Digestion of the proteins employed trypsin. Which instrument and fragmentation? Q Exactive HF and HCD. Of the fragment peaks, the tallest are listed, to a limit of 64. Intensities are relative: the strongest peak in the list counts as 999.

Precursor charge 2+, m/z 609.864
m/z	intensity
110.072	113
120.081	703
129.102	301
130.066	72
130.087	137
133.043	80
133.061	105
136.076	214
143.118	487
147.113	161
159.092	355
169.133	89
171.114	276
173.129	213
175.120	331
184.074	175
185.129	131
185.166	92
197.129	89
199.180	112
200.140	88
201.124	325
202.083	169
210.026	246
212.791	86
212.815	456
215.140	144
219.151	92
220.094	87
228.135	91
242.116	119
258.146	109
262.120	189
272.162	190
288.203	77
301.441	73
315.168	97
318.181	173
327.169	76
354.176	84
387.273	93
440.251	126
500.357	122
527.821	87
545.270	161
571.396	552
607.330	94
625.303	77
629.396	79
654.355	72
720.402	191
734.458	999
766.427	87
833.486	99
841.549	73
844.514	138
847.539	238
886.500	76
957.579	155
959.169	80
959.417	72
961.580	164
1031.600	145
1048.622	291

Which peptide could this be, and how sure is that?
* GLSNLYALVLR (99%)

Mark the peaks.
734.46,y6
571.40,y5
143.12,a2
175.12,y1
1048.62,y9
171.11,b2
847.54,y7
136.08,immonium Y
961.58,y8
1031.60,y9-NH3
500.36,y4
258.15,b3
315.17,internal LSN
387.27,y3
354.18,b4-H2O
288.20,y2

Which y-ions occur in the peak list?
y1, y2, y3, y4, y5, y6, y7, y8 and y9.